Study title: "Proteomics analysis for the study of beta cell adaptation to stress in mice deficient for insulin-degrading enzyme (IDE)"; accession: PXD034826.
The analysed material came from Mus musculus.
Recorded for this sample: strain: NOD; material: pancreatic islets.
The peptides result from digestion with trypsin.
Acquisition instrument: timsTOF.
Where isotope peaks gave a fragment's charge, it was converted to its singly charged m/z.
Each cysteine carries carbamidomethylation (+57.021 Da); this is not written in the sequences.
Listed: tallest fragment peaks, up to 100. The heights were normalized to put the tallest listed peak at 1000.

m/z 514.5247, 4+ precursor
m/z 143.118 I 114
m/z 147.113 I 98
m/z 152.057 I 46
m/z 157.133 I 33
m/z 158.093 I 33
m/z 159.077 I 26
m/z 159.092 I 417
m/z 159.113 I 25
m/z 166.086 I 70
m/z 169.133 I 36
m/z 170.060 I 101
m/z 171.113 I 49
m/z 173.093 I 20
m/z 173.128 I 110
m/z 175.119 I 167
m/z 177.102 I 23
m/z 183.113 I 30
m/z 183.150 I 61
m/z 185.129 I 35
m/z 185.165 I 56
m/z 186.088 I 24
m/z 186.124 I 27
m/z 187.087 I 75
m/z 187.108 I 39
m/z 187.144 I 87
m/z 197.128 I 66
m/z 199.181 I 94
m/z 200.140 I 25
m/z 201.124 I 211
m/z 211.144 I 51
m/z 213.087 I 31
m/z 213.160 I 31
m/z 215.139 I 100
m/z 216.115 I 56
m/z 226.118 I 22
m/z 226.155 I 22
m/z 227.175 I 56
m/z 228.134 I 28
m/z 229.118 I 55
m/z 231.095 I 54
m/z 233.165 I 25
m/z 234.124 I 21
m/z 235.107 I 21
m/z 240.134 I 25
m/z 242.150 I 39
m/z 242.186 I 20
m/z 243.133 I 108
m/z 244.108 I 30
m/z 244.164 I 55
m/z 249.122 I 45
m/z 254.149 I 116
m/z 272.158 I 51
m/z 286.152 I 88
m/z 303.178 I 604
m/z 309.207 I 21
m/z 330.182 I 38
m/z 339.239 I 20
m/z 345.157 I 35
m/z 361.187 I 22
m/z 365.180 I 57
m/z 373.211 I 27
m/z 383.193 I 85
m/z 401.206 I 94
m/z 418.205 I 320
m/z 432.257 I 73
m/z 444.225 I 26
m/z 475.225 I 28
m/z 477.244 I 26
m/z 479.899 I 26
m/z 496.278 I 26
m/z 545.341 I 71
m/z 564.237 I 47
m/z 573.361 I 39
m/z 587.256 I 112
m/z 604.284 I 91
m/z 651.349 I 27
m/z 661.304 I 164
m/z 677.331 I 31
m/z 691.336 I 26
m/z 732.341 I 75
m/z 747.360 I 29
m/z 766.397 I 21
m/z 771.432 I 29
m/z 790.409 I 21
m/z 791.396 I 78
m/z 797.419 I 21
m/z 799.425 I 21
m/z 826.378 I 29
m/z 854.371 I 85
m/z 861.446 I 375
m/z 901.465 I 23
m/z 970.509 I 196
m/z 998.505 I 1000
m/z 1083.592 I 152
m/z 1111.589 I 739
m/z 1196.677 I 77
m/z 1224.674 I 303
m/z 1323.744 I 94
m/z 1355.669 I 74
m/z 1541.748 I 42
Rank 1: YREDLLAHLIVAGWDQR
Certainty: 0.99
Monoisotopic mass: 2054.0698 Da | Mass error: -0.0 ppm | Bonds covered: 13 of 16 | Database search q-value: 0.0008 | From protein: Proteasome subunit beta type-9 (Psmb9, P28076) | Species: Mus musculus | Residues whose order the peaks leave open: Y1-D4
Ions assigned: y_1 (175.119), y_2 (303.178), y_3 (418.205), y_4 (604.284), y_5 (661.304), y_6 (732.341), b_4 (564.237), b_5 (677.331), b_6 (790.409), b_7 (861.446), b_8 (998.505), b_9 (1111.589), b_10 (1224.674), b_11 (1323.744), y_1-NH3 (158.093), y_2-NH3 (286.152), y_4-NH3 (587.256), a_8 (970.509), a_9 (1083.592), a_10 (1196.677), internal VA-CO (143.118), internal LA-CO (157.133), internal VA (171.113), internal LA (185.129), internal IV-CO (185.165), internal LL-CO (199.181), internal DL-CO (201.124), internal IV (213.160), internal GW-CO (216.115), internal LL (227.175), internal VAG (228.134), internal DL (229.118), internal GW (244.108), immonium W (159.092)